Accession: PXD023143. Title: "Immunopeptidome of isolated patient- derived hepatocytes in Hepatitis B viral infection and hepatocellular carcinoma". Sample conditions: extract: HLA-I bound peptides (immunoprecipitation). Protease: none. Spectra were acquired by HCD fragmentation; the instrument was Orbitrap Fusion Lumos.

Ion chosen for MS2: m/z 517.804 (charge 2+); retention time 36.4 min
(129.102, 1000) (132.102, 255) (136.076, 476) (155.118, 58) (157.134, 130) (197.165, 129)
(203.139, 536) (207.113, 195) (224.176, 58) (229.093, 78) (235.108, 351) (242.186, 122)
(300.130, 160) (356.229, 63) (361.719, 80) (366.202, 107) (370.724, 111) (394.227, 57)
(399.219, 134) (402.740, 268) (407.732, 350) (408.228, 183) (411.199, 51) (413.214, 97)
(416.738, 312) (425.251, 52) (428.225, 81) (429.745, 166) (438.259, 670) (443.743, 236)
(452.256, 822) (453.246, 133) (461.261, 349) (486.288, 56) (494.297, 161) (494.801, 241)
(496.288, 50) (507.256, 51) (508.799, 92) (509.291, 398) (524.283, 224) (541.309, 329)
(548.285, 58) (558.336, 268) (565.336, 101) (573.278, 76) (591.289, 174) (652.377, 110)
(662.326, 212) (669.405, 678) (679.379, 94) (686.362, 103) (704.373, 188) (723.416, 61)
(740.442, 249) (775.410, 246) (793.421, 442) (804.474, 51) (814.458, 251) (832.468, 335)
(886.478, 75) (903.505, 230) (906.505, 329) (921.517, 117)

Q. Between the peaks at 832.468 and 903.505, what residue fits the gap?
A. The peaks are 71.037 apart, matching alanine (A) with residue mass 71.037.

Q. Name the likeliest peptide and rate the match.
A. KLNNAKYAI
ID confidence: 99%
Other contenders: none in contention

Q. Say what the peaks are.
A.
132.102	y1
136.076	imm(Y)
203.139	y2
207.113	internal YA-CO
224.176	b2-H2O
229.093	internal NN
235.108	internal YA
242.186	b2
300.130	internal NNA
356.229	b3
366.202	y3
407.732	b7-H2O(2+)
408.228	b7-NH3(2+)
413.214	internal LNNA
416.738	b7(2+)
428.225	internal NNAK
443.743	b8-NH3(2+)
452.256	b8(2+)
453.246	b4-NH3
494.297	y4
508.799	precursor-H2O(2+)
509.291	precursor-NH3(2+)
524.283	b5-NH3
541.309	b5
565.336	y5
652.377	b6-NH3
669.405	b6
679.379	y6
793.421	y7
804.474	a7
814.458	b7-H2O
832.468	b7
886.478	b8-NH3
903.505	b8
906.505	y8

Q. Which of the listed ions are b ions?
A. b2, b3, b5, b6, b7 and b8.

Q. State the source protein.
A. Plastin-1 (PLS1, Q14651), residues 580 to 588 (not unique: other genes encoding it, 1).